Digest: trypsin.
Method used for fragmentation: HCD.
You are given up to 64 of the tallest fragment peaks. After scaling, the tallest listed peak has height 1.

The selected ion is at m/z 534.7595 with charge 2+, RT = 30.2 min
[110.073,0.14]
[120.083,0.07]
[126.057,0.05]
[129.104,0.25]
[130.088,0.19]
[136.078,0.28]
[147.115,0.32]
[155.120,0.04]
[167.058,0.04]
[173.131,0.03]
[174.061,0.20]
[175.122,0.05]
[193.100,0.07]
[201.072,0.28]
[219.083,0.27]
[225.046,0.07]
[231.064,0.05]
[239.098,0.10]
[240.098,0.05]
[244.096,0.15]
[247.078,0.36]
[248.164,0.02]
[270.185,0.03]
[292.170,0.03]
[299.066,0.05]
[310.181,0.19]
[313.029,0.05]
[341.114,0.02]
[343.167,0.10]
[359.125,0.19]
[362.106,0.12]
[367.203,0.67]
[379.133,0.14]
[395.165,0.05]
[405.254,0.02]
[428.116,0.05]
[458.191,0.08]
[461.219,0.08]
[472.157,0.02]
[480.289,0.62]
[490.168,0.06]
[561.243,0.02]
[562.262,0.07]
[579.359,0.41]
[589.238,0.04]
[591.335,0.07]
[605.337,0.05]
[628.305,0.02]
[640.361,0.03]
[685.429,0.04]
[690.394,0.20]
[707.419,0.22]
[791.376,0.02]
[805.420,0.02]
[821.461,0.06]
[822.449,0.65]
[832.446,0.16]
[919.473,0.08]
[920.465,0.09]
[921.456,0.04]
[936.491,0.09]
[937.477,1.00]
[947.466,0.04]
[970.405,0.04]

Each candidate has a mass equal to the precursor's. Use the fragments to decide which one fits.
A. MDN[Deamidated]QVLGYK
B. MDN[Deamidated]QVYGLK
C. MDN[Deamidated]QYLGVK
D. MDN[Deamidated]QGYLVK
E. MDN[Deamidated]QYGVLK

Option A, MDN[Deamidated]QVLGYK. Ion matches (b and y): 12 for A, 10 for B, 8 for C, 8 for D and 8 for E.

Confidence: 99%
Assignments: 129.10 y1-18, 130.09 y1-17, 136.08 imm(Y), 147.12 y1, 219.08 a2, 231.06 int. DN[Deamidated], 244.10 int. N[Deamidated]Q, 247.08 b2, 270.19 int. VLG, 292.17 y2-18, 310.18 y2, 343.17 int. N[Deamidated]QV, 359.13 int. DN[Deamidated]Q, 362.11 b3, 367.20 y3, 458.19 int. DN[Deamidated]QV, 472.16 b4-18, 480.29 y4, 490.17 b4, 561.24 a5, 579.36 y5, 589.24 b5, 690.39 y6-17, 707.42 y6, 805.42 y7-17, 822.45 y7, 919.47 y8-18, 937.48 y8